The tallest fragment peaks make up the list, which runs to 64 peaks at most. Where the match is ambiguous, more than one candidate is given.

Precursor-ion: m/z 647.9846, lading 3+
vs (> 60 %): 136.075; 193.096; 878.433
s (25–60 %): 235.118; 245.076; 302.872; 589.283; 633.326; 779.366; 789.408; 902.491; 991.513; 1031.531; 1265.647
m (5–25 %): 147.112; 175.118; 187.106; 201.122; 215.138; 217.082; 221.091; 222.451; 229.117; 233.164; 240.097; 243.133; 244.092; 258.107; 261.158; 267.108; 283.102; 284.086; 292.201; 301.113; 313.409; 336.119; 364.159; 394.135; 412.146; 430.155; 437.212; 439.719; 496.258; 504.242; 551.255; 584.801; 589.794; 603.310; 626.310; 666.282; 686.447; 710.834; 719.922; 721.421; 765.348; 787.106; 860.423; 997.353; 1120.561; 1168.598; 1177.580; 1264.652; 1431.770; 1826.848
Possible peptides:
1. GYDELVPHQ[+0.9840]ISVVAEER	99%
PTMs: deamidation on Q9; Molecular formula: C85H132N22O30; Theoretical neutral mass: 1940.9480 Da; Mass error: -8.2 ppm; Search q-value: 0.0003; Precursor neutral mass: 1940.932 Da
Fragment ions: 136.075 (immonium Y), 175.118 (y1), 193.096 (a2), 221.091 (b2), 336.119 (b3), 364.159 (int. PHQ[+0.9840]), 504.242 (y4), 584.801 (y10²⁺), 603.310 (y5), 633.326 (y11²⁺), 789.408 (y7), 902.491 (y8), 1031.531 (y9), 1168.598 (y10), 1265.647 (y11)

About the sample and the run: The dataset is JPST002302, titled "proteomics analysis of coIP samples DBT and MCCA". The sample derives from Mus musculus. Sample details: genotype: wild type; treatment: anti-DBT antibody pull-down. Digestion of the proteins employed trypsin. How were the spectra acquired? On Q Exactive, using HCD.